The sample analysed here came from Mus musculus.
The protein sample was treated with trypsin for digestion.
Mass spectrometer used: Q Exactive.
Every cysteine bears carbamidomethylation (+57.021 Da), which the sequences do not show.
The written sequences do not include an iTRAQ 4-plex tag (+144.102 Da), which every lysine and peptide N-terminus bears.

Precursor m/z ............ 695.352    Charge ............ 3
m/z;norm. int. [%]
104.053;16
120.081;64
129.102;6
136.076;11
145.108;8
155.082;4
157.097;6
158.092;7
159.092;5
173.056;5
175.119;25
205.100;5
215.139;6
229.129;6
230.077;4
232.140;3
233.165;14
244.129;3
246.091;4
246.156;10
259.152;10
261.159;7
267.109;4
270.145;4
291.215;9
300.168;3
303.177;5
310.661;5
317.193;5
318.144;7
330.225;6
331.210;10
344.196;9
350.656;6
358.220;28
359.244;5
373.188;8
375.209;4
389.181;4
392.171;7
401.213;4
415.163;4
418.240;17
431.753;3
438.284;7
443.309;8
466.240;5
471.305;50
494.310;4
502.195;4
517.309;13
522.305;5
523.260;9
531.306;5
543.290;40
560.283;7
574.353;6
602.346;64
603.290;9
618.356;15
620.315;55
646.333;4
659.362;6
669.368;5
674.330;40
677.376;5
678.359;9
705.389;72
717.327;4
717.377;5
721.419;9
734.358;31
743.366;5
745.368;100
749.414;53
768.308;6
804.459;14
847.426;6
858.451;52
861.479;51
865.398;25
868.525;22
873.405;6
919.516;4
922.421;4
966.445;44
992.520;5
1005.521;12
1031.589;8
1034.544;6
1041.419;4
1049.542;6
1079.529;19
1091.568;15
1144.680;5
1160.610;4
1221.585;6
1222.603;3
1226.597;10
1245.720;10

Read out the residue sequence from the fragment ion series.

The precursor has m/z 695.352 and charge 3+, which gives a neutral mass of 2083.034 Da.

Reading the y ions from the C-terminus, with water plus a proton (19.018) as the start:
y1 175.119: +156.101 = R
y2 232.140: +57.021 = G
y3 303.177: +71.037 = A
y4 466.240: +163.063 = Y
y5 523.260: +57.020 = G
y6 620.315: +97.055 = P
y7 734.358: +114.043 = N
y8 865.398: +131.040 = M
y9 966.445: +101.047 = T
y10 1079.529: +113.084 = L/I
y11 1226.597: +147.068 = F
Spacing between the final y ion and MH+: 857.44 = an open gap

For the b series, read from the N-terminus and start from a proton (1.007):
b2 331.210: +330.203 = perhaps S + V, after taking off the terminal +144.10 (order unknown)
b4 543.290: +212.080 = perhaps D + P (order unknown)
b5 674.330: +131.040 = M
b6 745.368: +71.038 = A
b7 858.451: +113.083 = L/I
b8 1005.521: +147.070 = F

These steps get as far as (330.203 Da)(212.080 Da)MALFLTMNPGYAGR, leaving the gaps open. Mass does not tell L from I, so L stands for either.

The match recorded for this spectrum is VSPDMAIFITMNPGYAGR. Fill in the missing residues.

- (itraq4)-VS: calculated 330.203, observed 330.203
- PD: calculated 212.080, observed 212.080
Whole peptide: calculated 2083.035 Da, measured 2083.034.

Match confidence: very high, 99%
Peak labels:
104.053,immonium M
120.081,immonium F
136.076,immonium Y
145.108,intact tag
155.082,PG internal
158.092,y1-NH3
175.119,y1
215.139,IT internal
232.140,y2
233.165,IF-CO internal
246.091,MN internal
261.159,IF internal
303.177,y3
310.661,y6²⁺
318.144,PGY internal
331.210,b2
389.181,PGYA internal
415.163,PDMA internal
466.240,y4
523.260,y5
543.290,b4
603.290,y6-NH3
620.315,y6
646.333,a5
674.330,b5
717.327,y7-NH3
717.377,a6
734.358,y7
745.368,b6
858.451,b7
865.398,y8
966.445,y9
1005.521,b8
1079.529,y10
1226.597,y11